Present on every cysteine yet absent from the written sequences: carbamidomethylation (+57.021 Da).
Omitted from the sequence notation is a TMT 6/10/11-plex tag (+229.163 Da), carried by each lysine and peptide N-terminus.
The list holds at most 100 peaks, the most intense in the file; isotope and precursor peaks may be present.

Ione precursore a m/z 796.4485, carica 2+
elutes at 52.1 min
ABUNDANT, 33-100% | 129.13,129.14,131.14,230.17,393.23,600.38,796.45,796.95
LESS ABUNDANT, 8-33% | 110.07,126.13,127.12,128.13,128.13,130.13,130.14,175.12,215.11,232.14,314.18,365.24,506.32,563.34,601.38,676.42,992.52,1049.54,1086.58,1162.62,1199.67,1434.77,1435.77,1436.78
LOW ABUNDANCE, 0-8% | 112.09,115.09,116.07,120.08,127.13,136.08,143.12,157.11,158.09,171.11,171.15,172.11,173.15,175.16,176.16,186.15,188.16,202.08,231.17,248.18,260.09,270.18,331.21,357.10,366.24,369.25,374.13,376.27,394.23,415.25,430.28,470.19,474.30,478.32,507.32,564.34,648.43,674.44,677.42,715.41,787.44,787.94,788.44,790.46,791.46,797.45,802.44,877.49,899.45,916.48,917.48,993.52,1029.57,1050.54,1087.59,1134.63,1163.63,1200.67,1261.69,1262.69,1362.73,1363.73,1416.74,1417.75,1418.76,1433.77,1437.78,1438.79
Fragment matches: 175.12: y1+ +R, 232.14: y2+ +G, 331.21: y3+ +V, 430.28: y4+ +V, 600.38: y6+ +GL, 715.41: y7+ +D, 802.44: y8+ +S, 916.48: y9+ +N, 1029.57: y10+ +I, 1086.58: y11+ +G, 1199.67: y12+ +L, 393.23: b1+ +Y, 506.32: b2+ +L, 563.34: b3+ +G, 676.42: b4+ +I, 790.46: b5+ +N, 877.49: b6+ +S, 992.52: b7+ +D, 1049.54: b8+ +G, 1162.62: b9+ +L, 1261.69: b10+ +V, 157.11: y1-H2O+, 158.09: y1-NH3+, 215.11: y2-NH3+, 314.18: y3-NH3+, 899.45: y9-NH3+, 365.24: a1+, 478.32: a2+, 648.43: a4+, 1134.63: a9+, 787.44: precursor-H2O++, 787.94: precursor-NH3++, 796.45: precursor++, 143.12: LG-CO internal, 171.11: LG internal, 202.08: NS internal, 260.09: SDG internal, 270.18: GLV internal, 369.25: GLVV internal, 374.13: NSDG internal, 112.09: R-NH3 immonium, 136.08: Y immonium, 230.17: cleaved tag, 126.13: reporter, 127.12: reporter, 127.13: reporter, 128.13: reporter, 128.13: reporter, 129.13: reporter, 129.14: reporter, 130.13: reporter, 130.14: reporter, 131.14: reporter, 231.17: cleaved tag 13C, 366.24: a1+ 13C, 394.23: b1+ 13C, 507.32: b2+ 13C, 564.34: b3+ 13C, 601.38: y6+ 13C, 677.42: b4+ 13C, 788.44: precursor-NH3++ 13C, 791.46: b5+ 13C, 796.95: precursor++ 13C, 797.45: precursor++ 13C2, 917.48: y9+ 13C, 993.52: b7+ 13C, 1050.54: b8+ 13C, 1087.59: y11+ 13C, 1163.63: b9+ 13C, 1200.67: y12+ 13C, 1262.69: b10+ 13C
Best candidate: YLGINSDGLVVGR [firm]
Formula: C68[13C]4H119N18[15N]O21
Mass error: -6.8 ppm
Bonds covered: 12 of 12
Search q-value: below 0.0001
Source protein: Protein FRG1 (Frg1, P97376)
Position in protein: 116-128
Taxon: Mus musculus
Stretches of unproven order: none

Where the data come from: Organism: Mus musculus. Sample details: material: CD4+ T cell blasts; extract: streptavidin affinity purification; mixed: p110δ-AviTag vs control pull-down, unstimulated vs TCR-stimulated. enzyme=trypsin. Peptides were fragmented with HCD and the spectra were recorded on Q Exactive Plus.